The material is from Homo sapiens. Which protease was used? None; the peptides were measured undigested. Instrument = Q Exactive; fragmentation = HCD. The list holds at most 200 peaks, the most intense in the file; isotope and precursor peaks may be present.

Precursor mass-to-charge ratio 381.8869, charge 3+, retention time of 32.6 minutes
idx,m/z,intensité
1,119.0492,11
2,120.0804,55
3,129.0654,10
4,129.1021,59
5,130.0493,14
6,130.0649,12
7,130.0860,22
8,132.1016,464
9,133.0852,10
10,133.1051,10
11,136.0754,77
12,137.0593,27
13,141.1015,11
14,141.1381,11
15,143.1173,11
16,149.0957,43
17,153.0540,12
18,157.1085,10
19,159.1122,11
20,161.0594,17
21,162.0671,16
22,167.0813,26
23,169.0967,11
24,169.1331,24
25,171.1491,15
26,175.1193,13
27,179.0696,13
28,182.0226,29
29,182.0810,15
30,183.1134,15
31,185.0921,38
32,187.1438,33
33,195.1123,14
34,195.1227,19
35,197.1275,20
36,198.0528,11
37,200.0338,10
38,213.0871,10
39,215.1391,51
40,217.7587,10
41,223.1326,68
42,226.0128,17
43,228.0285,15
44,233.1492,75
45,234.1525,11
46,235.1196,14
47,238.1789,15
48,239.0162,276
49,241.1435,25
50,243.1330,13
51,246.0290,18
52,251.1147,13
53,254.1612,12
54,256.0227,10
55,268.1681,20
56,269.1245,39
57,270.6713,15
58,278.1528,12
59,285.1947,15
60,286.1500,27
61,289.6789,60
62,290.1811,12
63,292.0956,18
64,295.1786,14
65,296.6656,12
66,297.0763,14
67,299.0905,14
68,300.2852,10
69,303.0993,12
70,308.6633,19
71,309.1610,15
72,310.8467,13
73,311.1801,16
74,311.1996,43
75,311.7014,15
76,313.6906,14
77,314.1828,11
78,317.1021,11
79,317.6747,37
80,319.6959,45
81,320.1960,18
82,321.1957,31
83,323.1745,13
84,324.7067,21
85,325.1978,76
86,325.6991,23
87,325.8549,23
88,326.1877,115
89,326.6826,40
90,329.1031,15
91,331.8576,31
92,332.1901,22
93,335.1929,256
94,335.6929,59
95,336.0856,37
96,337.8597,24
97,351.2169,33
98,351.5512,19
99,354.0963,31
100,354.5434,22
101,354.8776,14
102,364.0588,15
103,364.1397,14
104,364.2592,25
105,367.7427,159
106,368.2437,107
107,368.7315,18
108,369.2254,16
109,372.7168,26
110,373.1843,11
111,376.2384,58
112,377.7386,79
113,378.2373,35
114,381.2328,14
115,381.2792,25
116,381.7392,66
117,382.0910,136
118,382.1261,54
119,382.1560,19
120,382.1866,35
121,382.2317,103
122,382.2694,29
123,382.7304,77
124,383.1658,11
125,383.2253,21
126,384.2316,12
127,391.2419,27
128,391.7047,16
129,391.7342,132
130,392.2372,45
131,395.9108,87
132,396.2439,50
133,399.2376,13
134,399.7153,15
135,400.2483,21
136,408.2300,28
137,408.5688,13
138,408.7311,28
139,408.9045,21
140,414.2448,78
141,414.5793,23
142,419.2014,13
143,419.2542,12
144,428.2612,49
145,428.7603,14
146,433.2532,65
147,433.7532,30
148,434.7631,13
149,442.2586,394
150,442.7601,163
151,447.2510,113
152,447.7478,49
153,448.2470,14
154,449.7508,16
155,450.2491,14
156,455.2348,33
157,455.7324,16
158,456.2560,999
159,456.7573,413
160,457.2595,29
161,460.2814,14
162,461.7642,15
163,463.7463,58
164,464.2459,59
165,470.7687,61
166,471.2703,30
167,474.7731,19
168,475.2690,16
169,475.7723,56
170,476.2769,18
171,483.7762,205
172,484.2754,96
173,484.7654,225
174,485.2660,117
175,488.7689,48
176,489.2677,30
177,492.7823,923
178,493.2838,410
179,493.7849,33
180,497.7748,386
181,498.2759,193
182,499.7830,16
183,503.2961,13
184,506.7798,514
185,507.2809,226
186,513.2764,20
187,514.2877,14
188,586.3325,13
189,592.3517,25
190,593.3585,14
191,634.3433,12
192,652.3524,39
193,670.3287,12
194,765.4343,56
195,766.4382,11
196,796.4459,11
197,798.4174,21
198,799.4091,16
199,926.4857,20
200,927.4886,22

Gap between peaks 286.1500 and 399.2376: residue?
The interval measures 113.0876 and matches leucine or isoleucine (L/I), residue mass 113.0841.

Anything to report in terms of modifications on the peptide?
No modifications to list.

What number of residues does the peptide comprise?
A total of 9 residues.

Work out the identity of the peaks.
y1 132.1016 | y2 233.1492 | b2 286.1500 | b3 399.2376 | b4 513.2764 | b5++ 335.1929 | b6++ 391.7342 | b7++ 456.2560 | b8++ 506.7798 | y2-H2O 215.1391 | b2-NH3 269.1245 | b5-NH3 652.3524 | b5-H2O++ 326.1877 | b5-NH3++ 326.6826 | b6-NH3 765.4343 | b7-H2O++ 447.2510 | b8-H2O++ 497.7748 | internal LE 243.1330 | internal RLN 384.2316 | y1 M+1 133.1051 | y2 M+1 234.1525 | b5++ M+1 335.6929 | b6++ M+1 392.2372 | b7++ M+1 456.7573 | b7++ M+2 457.2595 | b8-H2O++ M+1 498.2759 | b8++ M+1 507.2809 | b6-NH3 M+1 766.4382

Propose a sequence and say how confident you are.
#1 ERLNRLETL: 99%

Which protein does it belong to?
Myomegalin (PDE4DIP, Q5VU43), residues 926 to 934.

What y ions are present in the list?
y1 and y2.

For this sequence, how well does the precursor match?
The error is -1.7 ppm relative to the theoretical m/z of 381.8875.

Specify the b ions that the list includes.
b2, b3, b4, b5, b6, b7 and b8.